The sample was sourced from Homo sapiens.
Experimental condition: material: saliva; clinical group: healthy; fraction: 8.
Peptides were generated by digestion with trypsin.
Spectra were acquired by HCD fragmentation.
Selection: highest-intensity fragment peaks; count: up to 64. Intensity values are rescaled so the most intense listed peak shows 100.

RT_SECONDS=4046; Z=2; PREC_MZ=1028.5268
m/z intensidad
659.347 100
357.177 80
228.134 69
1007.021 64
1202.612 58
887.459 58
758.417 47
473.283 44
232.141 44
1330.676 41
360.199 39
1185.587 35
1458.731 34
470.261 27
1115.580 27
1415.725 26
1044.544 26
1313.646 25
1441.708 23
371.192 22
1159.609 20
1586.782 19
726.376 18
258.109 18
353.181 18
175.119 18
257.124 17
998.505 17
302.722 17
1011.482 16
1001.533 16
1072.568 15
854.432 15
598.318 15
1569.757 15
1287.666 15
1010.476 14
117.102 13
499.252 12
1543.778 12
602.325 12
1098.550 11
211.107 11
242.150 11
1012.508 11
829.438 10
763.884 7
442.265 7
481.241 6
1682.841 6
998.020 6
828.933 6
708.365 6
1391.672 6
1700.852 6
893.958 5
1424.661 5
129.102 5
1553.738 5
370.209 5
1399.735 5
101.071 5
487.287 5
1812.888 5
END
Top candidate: VQELQQQSAR[+0.9840]EVGELQGR
Estimated probability: 0.99
Other candidates: none
Molecular formula: C84H142N28O32
Calculated monoisotopic mass: 2055.0345 Da
Share of listed intensity explained: 76%
Source protein: Myosin-14 (MYH14, Q7Z406)
Protein positions: 881-898
Precursor neutral mass: 2055.039 Da
Ions assigned:
m/z 175.119: y_1
m/z 232.141: y_2
m/z 360.199: y_3
m/z 473.283: y_4
m/z 602.325: y_5
m/z 659.347: y_6
m/z 758.417: y_7
m/z 887.459: y_8
m/z 1044.544: y_9
m/z 1115.580: y_10
m/z 1202.612: y_11
m/z 1330.676: y_12
m/z 1458.731: y_13
m/z 1586.782: y_14
m/z 228.134: b_2
m/z 357.177: b_3
m/z 470.261: b_4
m/z 598.318: b_5
m/z 726.376: b_6
m/z 854.432: b_7
m/z 1012.508: b_9
m/z 1098.550: y_10-17
m/z 1185.587: y_11-17
m/z 1313.646: y_12-17
m/z 1441.708: y_13-17
m/z 1569.757: y_14-17
m/z 1682.841: y_15-17
m/z 211.107: b_2-17
m/z 708.365: b_6-18
m/z 442.265: a_4
m/z 242.150: LQ internal
m/z 257.124: QQ internal
m/z 258.109: QE internal
m/z 353.181: QEL-18 internal
m/z 370.209: LQQ internal
m/z 371.192: QEL internal
m/z 499.252: QELQ internal
m/z 101.071: imm(Q)